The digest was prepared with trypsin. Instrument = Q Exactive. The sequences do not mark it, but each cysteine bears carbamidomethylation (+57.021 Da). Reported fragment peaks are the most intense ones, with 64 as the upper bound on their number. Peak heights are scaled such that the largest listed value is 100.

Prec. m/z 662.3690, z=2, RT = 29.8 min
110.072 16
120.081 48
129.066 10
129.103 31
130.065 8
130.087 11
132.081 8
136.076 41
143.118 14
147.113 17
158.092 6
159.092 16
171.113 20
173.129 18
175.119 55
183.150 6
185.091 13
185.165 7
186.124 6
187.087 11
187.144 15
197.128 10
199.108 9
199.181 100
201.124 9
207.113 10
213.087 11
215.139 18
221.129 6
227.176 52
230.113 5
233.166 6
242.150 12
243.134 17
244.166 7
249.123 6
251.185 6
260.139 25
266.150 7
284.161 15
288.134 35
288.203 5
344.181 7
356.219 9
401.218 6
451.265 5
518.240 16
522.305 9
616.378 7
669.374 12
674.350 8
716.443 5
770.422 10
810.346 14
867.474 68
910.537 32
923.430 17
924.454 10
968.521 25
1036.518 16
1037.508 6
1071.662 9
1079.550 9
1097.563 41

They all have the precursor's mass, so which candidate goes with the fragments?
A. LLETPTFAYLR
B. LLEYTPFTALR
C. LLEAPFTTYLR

Choice A (LLETPTFAYLR).

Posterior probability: 99%
Ion assignments:
199.181,a2
867.474,y7
175.119,y1
227.176,b2
120.081,imm F
136.076,imm Y
1097.563,y9
968.521,y8
171.113,internal-TP-CO
215.139,internal-LE-CO
243.134,internal-LE
669.374,y5
770.422,y6
356.219,b3
1079.550,y9-H2O
199.108,internal-TP
522.305,y4
344.181,internal-LET
158.092,y1-NH3
249.123,internal-TF
221.129,internal-TF-CO
288.203,y2
451.265,y3